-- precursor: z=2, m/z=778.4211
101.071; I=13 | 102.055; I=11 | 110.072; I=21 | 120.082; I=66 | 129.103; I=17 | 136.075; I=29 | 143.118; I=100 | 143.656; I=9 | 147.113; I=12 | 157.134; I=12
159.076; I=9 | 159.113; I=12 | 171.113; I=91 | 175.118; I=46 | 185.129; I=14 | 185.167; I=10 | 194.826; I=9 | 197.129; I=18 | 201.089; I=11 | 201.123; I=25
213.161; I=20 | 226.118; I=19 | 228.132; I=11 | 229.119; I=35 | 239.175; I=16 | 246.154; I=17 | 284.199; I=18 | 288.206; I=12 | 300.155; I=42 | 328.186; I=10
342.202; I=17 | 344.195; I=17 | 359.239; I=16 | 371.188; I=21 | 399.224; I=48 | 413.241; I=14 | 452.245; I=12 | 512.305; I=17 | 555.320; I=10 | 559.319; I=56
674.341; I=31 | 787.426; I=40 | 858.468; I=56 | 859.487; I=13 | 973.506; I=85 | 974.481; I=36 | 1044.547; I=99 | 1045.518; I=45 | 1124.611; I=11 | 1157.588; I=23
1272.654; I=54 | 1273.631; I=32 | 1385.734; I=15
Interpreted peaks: y1 = 175.118, y2 = 246.154, y3 = 359.239, y5 = 559.319, y6 = 674.341, y7 = 787.426, y8 = 858.468, y9 = 973.506, y10 = 1044.547, y12 = 1272.654, y13 = 1385.734, b2 = 171.113, b3 = 284.199, b4 = 399.224, b5 = 512.305, a2 = 143.118, int LA-CO = 157.134, int LA = 185.129, int VI-CO = 185.167, int ID-CO = 201.123, int VI = 213.161, int ID = 229.119, int DLA = 300.155, int VID = 328.186, int IDL = 342.202, int IDLA = 413.241, E immonium = 102.055
First choice: AVIDLADALDAELAR, probability 99%
Error: +1.5 ppm
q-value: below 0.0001
From protein: DNA polymerase I (polA, P9WNU5)
Location: 480-494
Protein's organism: Mycobacterium tuberculosis
Measured neutral mass: 1554.828 Da
Stretches of unproven order: A1-V2, A11-E12

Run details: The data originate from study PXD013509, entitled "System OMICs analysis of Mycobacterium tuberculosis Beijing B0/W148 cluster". Sample species: Mycobacterium tuberculosis. Experimental condition: material: cells; medium: Middlebrook 7H9 with OADC; extract: whole-cell lysate, in-gel trypsin digest. Digestion enzyme: trypsin. Acquisition was done on Q Exactive.